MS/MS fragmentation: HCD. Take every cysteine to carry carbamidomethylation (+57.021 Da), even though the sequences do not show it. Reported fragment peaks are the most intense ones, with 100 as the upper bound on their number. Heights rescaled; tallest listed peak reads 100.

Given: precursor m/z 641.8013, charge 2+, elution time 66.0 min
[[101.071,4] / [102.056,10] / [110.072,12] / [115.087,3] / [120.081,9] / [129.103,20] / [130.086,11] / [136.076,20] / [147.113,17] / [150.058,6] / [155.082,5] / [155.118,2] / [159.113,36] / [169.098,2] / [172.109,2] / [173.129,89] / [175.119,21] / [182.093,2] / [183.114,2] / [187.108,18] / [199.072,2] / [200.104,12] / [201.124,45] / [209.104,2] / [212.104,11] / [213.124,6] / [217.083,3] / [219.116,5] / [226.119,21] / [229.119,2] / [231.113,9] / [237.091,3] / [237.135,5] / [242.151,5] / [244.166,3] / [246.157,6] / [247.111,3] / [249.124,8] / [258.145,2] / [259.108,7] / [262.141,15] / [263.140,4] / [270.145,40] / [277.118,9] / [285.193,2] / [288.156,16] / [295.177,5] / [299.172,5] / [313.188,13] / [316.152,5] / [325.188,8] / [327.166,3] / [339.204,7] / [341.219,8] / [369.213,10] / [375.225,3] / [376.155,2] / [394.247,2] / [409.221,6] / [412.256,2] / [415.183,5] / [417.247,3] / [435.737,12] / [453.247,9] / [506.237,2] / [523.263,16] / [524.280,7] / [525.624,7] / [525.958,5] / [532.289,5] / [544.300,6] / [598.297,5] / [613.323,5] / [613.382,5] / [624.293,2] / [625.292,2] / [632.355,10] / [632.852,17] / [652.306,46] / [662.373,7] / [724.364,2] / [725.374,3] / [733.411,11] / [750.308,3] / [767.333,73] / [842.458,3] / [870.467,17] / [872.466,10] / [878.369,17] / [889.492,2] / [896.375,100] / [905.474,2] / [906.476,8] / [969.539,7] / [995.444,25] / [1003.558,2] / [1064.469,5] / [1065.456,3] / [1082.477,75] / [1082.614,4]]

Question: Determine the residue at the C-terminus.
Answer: Arginine (R)

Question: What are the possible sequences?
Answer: SLSVEN(+0.98)ENYAR
Confidence: 0.99
Lower-ranked matches: none

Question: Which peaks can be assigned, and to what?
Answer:
102.056	immonium E
136.076	immonium Y
159.113	int. SV-28
169.098	int. SV-18
173.129	a(2)
175.119	y(1)
183.114	b(2)-18
187.108	int. SV
201.124	b(2)
229.119	int. VE
246.157	y(2)
270.145	b(3)-18
288.156	b(3)
316.152	int. SVE
369.213	b(4)-18
409.221	y(3)
506.237	y(4)-17
523.263	y(4)
652.306	y(5)
750.308	y(6)-17
767.333	y(6)
878.369	y(7)-18
896.375	y(7)
995.444	y(8)
1064.469	y(9)-18
1065.456	y(9)-17
1082.477	y(9)

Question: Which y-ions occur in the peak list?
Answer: y1, y2, y3, y4, y5, y6, y7, y8 and y9.